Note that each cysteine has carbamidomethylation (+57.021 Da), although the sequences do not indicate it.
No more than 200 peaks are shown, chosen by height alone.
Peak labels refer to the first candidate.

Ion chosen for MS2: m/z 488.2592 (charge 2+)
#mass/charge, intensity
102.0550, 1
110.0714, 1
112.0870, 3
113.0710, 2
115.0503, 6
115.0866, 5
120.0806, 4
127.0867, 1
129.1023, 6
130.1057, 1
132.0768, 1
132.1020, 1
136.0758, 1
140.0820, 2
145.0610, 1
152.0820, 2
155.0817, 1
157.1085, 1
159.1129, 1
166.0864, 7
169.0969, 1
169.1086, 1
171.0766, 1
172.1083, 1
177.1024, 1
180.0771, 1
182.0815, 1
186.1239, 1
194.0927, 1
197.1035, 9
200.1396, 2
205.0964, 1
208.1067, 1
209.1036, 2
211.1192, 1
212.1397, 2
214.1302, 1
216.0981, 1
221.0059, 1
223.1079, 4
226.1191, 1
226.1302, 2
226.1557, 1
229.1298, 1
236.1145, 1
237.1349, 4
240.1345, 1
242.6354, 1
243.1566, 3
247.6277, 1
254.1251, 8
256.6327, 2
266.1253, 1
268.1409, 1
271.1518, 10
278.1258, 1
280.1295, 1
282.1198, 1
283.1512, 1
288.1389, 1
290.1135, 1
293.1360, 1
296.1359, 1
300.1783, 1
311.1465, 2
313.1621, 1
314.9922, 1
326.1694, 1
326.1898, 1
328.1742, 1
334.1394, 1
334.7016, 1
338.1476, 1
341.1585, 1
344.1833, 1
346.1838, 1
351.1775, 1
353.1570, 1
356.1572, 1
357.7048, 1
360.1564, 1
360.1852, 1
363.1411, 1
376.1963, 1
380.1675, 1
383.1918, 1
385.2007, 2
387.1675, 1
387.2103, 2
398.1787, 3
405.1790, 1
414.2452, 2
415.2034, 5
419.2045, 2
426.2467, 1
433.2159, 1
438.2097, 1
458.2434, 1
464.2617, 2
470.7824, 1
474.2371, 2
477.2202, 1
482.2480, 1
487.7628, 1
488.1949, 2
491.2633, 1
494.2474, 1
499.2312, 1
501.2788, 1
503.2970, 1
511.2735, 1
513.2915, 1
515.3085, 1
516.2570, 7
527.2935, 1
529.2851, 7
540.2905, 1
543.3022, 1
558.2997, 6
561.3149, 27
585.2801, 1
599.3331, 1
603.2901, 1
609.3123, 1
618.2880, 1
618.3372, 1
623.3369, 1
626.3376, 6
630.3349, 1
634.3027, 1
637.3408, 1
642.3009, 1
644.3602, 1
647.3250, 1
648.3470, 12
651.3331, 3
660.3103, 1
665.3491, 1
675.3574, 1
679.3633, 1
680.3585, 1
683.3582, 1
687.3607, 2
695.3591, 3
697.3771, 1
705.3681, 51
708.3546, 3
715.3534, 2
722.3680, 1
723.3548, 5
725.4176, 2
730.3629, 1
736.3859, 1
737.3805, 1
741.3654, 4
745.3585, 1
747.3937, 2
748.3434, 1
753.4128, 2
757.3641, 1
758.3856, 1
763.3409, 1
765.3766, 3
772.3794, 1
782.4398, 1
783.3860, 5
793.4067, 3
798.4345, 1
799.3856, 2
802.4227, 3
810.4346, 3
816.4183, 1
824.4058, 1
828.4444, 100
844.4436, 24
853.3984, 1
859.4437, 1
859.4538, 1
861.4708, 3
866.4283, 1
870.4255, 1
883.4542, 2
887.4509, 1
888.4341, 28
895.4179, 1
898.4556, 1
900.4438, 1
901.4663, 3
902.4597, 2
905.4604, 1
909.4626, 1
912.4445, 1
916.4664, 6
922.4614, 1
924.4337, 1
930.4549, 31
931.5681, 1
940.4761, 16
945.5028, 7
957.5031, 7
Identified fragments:
m/z 166.0864: y1+ +F
m/z 223.1079: y2+ +G
m/z 280.1295: y3+ +G
m/z 464.2617: y4+ +R(me2)
m/z 561.3149: y5+ +P
m/z 648.3470: y6+ +S
m/z 705.3681: y7+ +G
m/z 861.4708: y8+ +R
m/z 115.0503: b2+ +GG
m/z 271.1518: b3+ +R
m/z 328.1742: b4+ +G
m/z 415.2034: b5+ +S
m/z 208.1067: b5++
m/z 256.6327: b6++ +P
m/z 753.4128: b8+ +R(me2)G
m/z 810.4346: b9+ +G
m/z 205.0964: y2-H2O+
m/z 630.3349: y6-H2O+
m/z 687.3607: y7-H2O+
m/z 344.1833: y7-H2O++
m/z 844.4436: y8-NH3+
m/z 901.4663: y9-NH3+
m/z 254.1251: b3-NH3+
m/z 311.1465: b4-NH3+
m/z 398.1787: b5-NH3+
m/z 494.2474: b6-H2O+
m/z 247.6277: b6-H2O++
m/z 679.3633: b7-NH3+
m/z 736.3859: b8-NH3+
m/z 793.4067: b9-NH3+
m/z 243.1566: a3+
m/z 300.1783: a4+
m/z 387.2103: a5+
m/z 725.4176: a8+
m/z 782.4398: a9+
m/z 426.2467: int GSPR(me2)
m/z 112.0870: imm. R-NH3
m/z 120.0806: imm. F
Matches: {"GGRGSPR(me2)GGF": "85%"}
Formula: C41H66N16O12
Calculated mass: 974.5046 Da
Mass error: -0.8 ppm
Bonds covered: 8 of 9
Protein: rRNA 2'-O-methyltransferase fibrillarin (fib-1, Q22053)
Neutral mass: 974.504 Da
Order taken from the database: none

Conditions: The material is from Caenorhabditis elegans. Meiotic nuclei isolated from young adults; anti-HA immunoprecipitation of SYP-4::HA, SDS-PAGE, in-gel trypsin or chymotrypsin digestion; nanoLC C18 (HSS T3) coupled to Orbitrap Fusion Lumos, positive mode, data-dependent MS/MS; Mascot search with phospho (STY). Conditions of this sample: strain: syp-4::ha(ie29); gfp::cosa-1(meIs8); genotype: HA-tagged SYP-4, GFP-tagged COSA-1; material: meiotic nuclei from germline; time: young adult (48 hours after L1); medium: peptone-enriched nematode growth medium with E. coli OP50; treatment: bait: anti-HA antibody (SYP-4::HA); extract: anti-HA immunoprecipitation, in-gel digestion. Proteolytic enzyme: chymotrypsin.